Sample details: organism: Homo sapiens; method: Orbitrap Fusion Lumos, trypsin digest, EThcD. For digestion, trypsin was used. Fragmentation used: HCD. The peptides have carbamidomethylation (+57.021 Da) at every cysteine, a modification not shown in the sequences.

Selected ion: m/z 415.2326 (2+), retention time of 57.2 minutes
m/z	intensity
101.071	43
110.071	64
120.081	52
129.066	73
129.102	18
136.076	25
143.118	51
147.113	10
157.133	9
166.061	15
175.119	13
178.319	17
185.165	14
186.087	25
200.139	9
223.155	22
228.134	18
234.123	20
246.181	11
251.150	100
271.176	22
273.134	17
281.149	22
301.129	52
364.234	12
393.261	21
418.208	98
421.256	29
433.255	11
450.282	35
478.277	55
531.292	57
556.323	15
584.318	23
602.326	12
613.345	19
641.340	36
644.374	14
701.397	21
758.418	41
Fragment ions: y2 +YV 281.149, y3 +H 418.208, y4 +L 531.292, y5 +I 644.374, y6 +G 701.397, y7 +G 758.418, b2 +AG 129.066, b3 +G 186.087, a2 101.071, int GGI 228.134, int ILH 364.234, int GILH 421.256, imm(H) 110.071, imm(Y) 136.076
Putative peptide: AGGILHYV - confident
Formula: C39H60N10O10 | Precursor error: +1.5 ppm | Bonds covered: 6 of 7 | Measured neutral mass: 828.451 Da | Cleavage: one end was not made by the enzyme | Order taken from the database: Y7-V8